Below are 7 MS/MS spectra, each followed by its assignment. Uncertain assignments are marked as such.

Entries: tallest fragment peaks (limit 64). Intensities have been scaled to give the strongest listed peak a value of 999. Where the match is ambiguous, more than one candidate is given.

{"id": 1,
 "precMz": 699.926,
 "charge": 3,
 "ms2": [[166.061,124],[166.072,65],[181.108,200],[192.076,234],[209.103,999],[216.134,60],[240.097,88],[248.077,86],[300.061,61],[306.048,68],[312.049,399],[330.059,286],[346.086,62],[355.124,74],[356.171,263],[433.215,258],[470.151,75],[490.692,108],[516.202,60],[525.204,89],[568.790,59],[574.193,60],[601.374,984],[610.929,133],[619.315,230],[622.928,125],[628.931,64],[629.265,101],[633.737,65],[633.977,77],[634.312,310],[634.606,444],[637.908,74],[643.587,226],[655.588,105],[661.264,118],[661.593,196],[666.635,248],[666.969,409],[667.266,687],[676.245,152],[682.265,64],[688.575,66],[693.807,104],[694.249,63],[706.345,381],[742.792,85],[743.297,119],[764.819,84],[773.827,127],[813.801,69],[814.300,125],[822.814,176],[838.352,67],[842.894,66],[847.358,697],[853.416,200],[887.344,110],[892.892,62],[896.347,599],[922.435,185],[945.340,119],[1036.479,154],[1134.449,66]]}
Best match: AHFC[Carbamidomethyl]GS[Phospho]SHNS[Phospho]FSSVSGNR
How sure: 0.55
Other candidates: AHFC[Carbamidomethyl]GSS[Phospho]HNS[Phospho]FSSVSGNR [0.45]
Same sequence; the site is what is uncertain.
Peak assignments (best match):
  181.108 a2
  209.103 b2
  356.171 b3
  433.215 y4
  490.692 b9-H3PO4++
  516.202 b4
  574.193 b10-H3PO4++
  619.315 y6
  667.266 precursor-H3PO4+++
  676.245 y17+++
  694.249 precursor-NH3+++
  706.345 y7
  742.792 y14-H3PO4++
  743.297 y14-H3PO4++ isotope
  822.814 y15-H3PO4++
  853.416 y8
  896.347 y16-H3PO4++
  922.435 y9-H3PO4
  945.340 y16++
  1036.479 y10-H3PO4
  1134.449 y10

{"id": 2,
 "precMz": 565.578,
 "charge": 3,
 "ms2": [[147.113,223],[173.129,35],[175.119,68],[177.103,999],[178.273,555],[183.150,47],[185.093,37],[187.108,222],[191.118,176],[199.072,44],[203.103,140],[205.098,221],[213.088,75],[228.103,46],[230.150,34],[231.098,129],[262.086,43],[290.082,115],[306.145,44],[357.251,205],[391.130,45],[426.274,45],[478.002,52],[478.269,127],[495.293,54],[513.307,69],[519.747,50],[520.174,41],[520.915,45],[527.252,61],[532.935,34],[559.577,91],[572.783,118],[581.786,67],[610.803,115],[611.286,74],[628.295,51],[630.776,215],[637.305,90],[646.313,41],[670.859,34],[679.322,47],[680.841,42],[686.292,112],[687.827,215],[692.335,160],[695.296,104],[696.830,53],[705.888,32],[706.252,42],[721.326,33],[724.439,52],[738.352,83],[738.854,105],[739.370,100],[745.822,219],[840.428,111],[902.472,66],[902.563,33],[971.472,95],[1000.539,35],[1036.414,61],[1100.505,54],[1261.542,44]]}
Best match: GFTEC[Carbamidomethyl]EMTKSS[Phospho]PLK
How sure: 0.95
Other candidates: GFTEC[Carbamidomethyl]EMTKS[Phospho]SPLK [0.05]
Same sequence; the site is what is uncertain.
Chemical formula: C68H112N17O27PS2
Stretches of unproven order: G1-F2, S10-S11, P12-L13
Peak assignments (best match):
  147.113 y1
  177.103 a2
  203.103 int TE-CO
  205.098 b2
  213.088 int TE-H2O
  230.150 int TK
  231.098 int TE
  262.086 int EC[Carbamidomethyl]-CO
  290.082 int EC[Carbamidomethyl]
  306.145 b3
  357.251 y3
  391.130 int TEC[Carbamidomethyl]
  426.274 y4-H3PO4
  513.307 y5-H3PO4
  520.174 int TEC[Carbamidomethyl]E
  559.577 precursor-H2O+++
  581.786 y10-H3PO4++
  611.286 y5
  630.776 y10++
  646.313 y11-H3PO4++
  686.292 y11-H2O++
  695.296 y11++
  696.830 y12-H3PO4++
  706.252 b6-H2O
  739.370 y6
  745.822 y12++
  840.428 y7
  971.472 y8
  1100.505 y9

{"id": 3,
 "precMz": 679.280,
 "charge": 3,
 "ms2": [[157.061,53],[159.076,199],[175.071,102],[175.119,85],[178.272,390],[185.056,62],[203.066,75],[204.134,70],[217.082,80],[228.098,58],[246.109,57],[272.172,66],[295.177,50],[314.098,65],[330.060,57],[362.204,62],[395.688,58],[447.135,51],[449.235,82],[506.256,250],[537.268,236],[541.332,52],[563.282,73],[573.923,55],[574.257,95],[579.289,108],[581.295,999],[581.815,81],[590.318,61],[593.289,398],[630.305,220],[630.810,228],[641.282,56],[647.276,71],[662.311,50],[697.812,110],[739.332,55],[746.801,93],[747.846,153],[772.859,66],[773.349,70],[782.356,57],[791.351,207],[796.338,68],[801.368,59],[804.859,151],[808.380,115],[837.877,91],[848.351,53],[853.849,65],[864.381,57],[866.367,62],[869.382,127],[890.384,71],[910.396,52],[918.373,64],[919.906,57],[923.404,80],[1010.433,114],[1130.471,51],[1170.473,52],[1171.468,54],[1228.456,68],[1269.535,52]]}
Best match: TGSES[Phospho]PKVC[Carbamidomethyl]SDQSSGSGTGK
How sure: 0.98
Other candidates: n/a
Chemical formula: C75H127N24O38PS
Stretches of unproven order: T1-G2, E4-S5, P6-K7, Q12-S13, G17-T18, G19-K20
Peak assignments:
  159.076 b2
  204.134 y2
  228.098 b3-H2O
  246.109 b3
  362.204 y4
  395.688 y9-H2O++
  449.235 y5
  506.256 y6
  593.289 y7
  662.311 y8-H2O
  739.332 y15-NH3++
  747.846 y15++
  782.356 y16-H3PO4++
  791.351 y9-NH3
  808.380 y9
  848.351 b8-H2O
  866.367 b8
  923.404 y10
  1010.433 y11
  1130.471 b11-H3PO4
  1170.473 y12
  1171.468 y12 isotope
  1228.456 b11
  1269.535 y13

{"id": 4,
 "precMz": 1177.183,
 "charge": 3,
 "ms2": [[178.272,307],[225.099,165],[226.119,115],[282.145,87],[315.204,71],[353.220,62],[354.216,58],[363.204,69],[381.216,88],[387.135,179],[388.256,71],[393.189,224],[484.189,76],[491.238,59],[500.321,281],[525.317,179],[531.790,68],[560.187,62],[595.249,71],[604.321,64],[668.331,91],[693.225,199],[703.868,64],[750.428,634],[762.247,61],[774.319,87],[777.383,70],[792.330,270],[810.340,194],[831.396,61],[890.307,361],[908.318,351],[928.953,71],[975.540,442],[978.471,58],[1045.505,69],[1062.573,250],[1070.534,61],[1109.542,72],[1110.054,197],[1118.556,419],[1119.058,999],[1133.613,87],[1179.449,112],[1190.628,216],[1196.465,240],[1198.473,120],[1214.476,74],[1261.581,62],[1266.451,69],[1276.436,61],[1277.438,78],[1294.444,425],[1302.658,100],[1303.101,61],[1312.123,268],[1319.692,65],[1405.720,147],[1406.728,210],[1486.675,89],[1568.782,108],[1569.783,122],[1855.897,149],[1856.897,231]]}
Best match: HSS[Phospho]VSDSQPC[Carbamidomethyl]EPPSVGTEYSQGASPQPQHQLK
How sure: 0.65
Other candidates: HSSVS[Phospho]DSQPC[Carbamidomethyl]EPPSVGTEYSQGASPQPQHQLK [0.25]; HS[Phospho]SVSDSQPC[Carbamidomethyl]EPPSVGTEYSQGASPQPQHQLK [0.05]
Same sequence; the site is what is uncertain.
Peak assignments (best match):
  225.099 b2
  226.119 int QP
  282.145 int PPS
  381.216 int PPSV
  387.135 int PC[Carbamidomethyl]E
  388.256 y3
  393.189 b4-H3PO4
  484.189 int PC[Carbamidomethyl]EP
  491.238 int QPQH
  525.317 y4
  531.790 y9++
  560.187 b5-H2O
  595.249 b6-H3PO4
  604.321 int PQHQL
  693.225 b6
  750.428 y6
  762.247 b7-H2O
  810.340 b8-H3PO4
  890.307 b8-H2O
  908.318 b8
  975.540 y8
  1062.573 y9
  1109.542 y21-H2O++
  1118.556 y21++
  1119.058 y21++ isotope
  1133.613 y10
  1190.628 y11
  1196.465 b11-H3PO4
  1266.451 a11
  1276.436 b11-H2O
  1277.438 b11-H2O isotope
  1294.444 b11
  1303.101 y24-NH3++
  1405.720 y13
  1406.728 y13 isotope
  1568.782 y14
  1569.783 y14 isotope
  1855.897 y17
  1856.897 y17 isotope

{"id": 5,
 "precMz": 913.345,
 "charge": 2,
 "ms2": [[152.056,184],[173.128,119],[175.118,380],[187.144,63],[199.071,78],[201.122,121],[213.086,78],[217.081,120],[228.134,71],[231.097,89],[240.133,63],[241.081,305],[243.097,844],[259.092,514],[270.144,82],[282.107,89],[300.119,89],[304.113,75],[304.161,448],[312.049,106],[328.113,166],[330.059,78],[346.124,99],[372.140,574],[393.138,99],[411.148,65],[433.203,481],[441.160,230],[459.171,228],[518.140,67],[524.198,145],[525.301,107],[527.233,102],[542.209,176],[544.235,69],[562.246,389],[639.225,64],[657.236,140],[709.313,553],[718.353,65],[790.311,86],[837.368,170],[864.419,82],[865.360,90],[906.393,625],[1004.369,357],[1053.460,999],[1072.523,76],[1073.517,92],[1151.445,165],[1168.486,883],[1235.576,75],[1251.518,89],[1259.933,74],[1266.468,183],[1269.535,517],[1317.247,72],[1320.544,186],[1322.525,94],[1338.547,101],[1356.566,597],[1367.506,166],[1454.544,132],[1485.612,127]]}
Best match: [Acetyl]-AEESTDFS[Phospho]QFEEER
How sure: 0.99
Other candidates: n/a
Chemical formula: C73H105N18O35P
Stretches of unproven order: A1-E2
Peak assignments:
  175.118 y1
  199.071 int ES-H2O
  217.081 int ES
  231.097 int EE-CO
  241.081 int EE-H2O
  243.097 b2
  259.092 int EE
  304.113 int STD
  304.161 y2
  328.113 int EES-H2O
  346.124 int EES
  372.140 b3
  433.203 y3
  441.160 b4-H2O
  459.171 b4
  527.233 y8-H3PO4++
  542.209 b5-H2O
  544.235 y4-H2O
  562.246 y4
  657.236 b6-H2O
  709.313 y5
  837.368 y6
  906.393 y7-H3PO4
  1004.369 y7
  1053.460 y8-H3PO4
  1151.445 y8
  1168.486 y9-H3PO4
  1266.468 y9
  1269.535 y10-H3PO4
  1356.566 y11-H3PO4
  1367.506 y10
  1454.544 y11
  1485.612 y12-H3PO4

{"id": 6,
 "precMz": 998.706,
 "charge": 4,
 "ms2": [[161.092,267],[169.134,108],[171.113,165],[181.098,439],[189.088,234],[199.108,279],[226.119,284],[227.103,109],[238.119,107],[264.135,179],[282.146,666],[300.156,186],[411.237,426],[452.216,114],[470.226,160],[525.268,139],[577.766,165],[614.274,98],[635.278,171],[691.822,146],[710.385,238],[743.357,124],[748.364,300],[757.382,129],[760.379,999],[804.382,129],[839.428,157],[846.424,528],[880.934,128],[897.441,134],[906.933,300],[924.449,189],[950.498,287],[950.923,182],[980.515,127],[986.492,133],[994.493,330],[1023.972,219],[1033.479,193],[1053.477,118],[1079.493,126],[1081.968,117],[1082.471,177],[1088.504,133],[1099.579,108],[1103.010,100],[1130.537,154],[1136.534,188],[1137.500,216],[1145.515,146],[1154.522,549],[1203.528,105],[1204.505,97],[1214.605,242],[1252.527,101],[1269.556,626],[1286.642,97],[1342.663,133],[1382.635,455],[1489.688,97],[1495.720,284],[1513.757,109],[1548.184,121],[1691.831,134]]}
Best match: no reliable match

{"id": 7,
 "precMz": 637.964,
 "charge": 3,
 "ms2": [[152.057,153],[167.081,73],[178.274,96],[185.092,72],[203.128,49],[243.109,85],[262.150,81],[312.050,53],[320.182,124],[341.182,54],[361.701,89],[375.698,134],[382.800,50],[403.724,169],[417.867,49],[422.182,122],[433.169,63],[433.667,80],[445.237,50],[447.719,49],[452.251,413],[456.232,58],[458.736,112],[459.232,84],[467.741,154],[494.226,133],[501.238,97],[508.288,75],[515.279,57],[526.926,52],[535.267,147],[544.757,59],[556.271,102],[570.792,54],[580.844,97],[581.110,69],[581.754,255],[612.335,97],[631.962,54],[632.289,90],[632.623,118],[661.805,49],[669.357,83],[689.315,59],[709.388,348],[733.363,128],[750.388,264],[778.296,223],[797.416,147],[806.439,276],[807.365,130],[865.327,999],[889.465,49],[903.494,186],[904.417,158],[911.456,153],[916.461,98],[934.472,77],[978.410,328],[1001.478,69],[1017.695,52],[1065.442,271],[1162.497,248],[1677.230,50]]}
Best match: KLEHNQPSISY[Phospho]IC[Carbamidomethyl]SR
How sure: 0.99
Other candidates: n/a
Chemical formula: C78H127N24O28PS
Stretches of unproven order: K1-H4, N5-Q6, S14-R15
Peak assignments:
  167.081 int PS-H2O
  185.092 int PS
  243.109 int NQ
  262.150 y2
  375.698 b6++
  422.182 y3
  433.169 y6++
  458.736 b8-H2O++
  459.232 b8-NH3++
  467.741 b8++
  508.288 b4
  515.279 b9-H2O++
  535.267 y4
  581.754 y9++
  631.962 precursor-H2O+++
  632.289 precursor-NH3+++
  632.623 precursor-NH3+++ isotope
  689.315 b11++
  733.363 b6-NH3
  750.388 b6
  778.296 y5
  865.327 y6
  916.461 b8-H2O
  934.472 b8
  978.410 y7
  1065.442 y8
  1162.497 y9

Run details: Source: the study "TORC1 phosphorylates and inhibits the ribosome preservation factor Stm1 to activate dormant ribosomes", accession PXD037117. The study's record names Saccharomyces cerevisiae and Homo sapiens. The study asks how TORC1 controls dormant ribosomes held by the preservation factor Stm1 under rapamycin or nitrogen starvation, and whether TORC1 phosphorylates Stm1 on re-feeding; the mammalian ortholog SERBP1 is also studied. Acquisition was done on Orbitrap Fusion Lumos.